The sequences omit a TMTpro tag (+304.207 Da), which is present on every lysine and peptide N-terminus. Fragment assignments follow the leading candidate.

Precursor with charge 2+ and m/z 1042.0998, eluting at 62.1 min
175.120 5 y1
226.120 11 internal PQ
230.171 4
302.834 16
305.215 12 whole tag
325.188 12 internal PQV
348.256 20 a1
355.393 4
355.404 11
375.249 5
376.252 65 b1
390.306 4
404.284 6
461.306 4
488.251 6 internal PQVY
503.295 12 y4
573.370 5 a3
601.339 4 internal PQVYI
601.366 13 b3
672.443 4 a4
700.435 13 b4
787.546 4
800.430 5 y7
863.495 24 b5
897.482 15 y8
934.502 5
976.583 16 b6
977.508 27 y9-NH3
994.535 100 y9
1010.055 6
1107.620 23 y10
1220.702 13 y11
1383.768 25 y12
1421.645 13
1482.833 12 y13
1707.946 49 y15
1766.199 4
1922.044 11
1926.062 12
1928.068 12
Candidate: APQVYILPPPAEQLSR
Reliability: 99%
Alternative assignments: none in contention
Formula: C90[13C]7H156N22[15N]2O26
Mass error: +2.5 ppm
Intensity explained: 80%
Backbone bonds with an ion: 10 of 15
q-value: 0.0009
Precursor neutral mass: 2082.185 Da

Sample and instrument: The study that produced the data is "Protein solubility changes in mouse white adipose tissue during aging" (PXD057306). organism=Mus musculus. The study examines how protein solubility (the insoluble proteome) changes in mouse white adipose tissue with aging. Soluble and insoluble tissue fractions were labeled with 18-plex TMT, pooled into one mix, and analyzed as a series of basic pH reverse phase fractions. The sample: run type: fraction series; material: white adipose tissue; fraction: basic pH reverse phase fraction 40. Proteolysis: trypsin. Data were collected with HCD fragmentation on Q Exactive HF.